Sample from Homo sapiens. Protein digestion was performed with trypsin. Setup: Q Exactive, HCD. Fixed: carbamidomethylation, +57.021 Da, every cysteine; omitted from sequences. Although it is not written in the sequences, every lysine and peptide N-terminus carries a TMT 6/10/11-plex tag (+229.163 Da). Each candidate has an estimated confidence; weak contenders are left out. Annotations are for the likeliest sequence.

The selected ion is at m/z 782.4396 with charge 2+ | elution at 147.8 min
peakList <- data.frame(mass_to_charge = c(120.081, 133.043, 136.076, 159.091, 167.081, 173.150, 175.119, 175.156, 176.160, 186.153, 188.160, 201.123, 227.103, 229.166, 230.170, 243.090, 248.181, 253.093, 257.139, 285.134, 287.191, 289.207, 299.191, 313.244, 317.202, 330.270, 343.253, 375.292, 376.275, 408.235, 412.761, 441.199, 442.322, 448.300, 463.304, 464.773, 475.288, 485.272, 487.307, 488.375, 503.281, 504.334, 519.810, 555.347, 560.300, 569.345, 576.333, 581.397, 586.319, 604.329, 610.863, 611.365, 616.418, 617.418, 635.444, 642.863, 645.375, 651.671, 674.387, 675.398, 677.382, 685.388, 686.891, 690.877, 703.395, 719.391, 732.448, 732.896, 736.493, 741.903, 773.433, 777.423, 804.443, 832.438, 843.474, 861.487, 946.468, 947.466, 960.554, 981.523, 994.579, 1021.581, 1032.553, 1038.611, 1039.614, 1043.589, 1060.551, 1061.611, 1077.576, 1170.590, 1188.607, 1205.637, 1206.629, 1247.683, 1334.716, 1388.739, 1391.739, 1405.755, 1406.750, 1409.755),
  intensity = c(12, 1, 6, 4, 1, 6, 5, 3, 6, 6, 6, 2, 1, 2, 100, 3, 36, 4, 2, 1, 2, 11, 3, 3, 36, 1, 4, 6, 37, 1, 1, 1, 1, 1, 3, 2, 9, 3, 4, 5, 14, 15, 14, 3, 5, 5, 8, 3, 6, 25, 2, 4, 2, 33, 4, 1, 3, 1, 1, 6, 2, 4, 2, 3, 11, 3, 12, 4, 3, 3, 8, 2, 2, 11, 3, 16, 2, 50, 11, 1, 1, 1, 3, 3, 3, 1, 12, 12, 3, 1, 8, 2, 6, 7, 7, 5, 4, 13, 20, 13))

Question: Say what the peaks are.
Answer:
ion	m/z
immonium W	159.09
internal-TV	201.12
tag ion	230.17
a(1)	289.21
b(1)	317.20
y(1)	376.28
a(2)	475.29
b(2)-H2O	485.27
y(2)-NH3	487.31
b(2)	503.28
y(2)	504.33
a(3)	576.33
b(3)-H2O	586.32
b(3)	604.33
y(3)	617.42
a(4)	675.40
b(4)-H2O	685.39
b(4)	703.40
y(4)	732.45
p-H2O²⁺	773.43
a(5)	804.44
b(5)	832.44
y(5)-H2O	843.47
y(5)	861.49
b(6)	947.47
y(6)	960.55
a(7)	1032.55
y(7)-H2O	1043.59
b(7)	1060.55
y(7)	1061.61
b(8)-H2O	1170.59
b(8)	1188.61
y(8)	1247.68

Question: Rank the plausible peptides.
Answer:
1) SWTVEDLQK [99%]

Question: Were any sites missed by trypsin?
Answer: No, none.

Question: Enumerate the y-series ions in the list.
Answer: y1, y2, y3, y4, y5, y6, y7 and y8.

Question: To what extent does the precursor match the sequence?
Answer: Computed m/z 782.4428, giving -4.1 ppm error.

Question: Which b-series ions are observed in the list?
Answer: b1, b2, b3, b4, b5, b6, b7 and b8.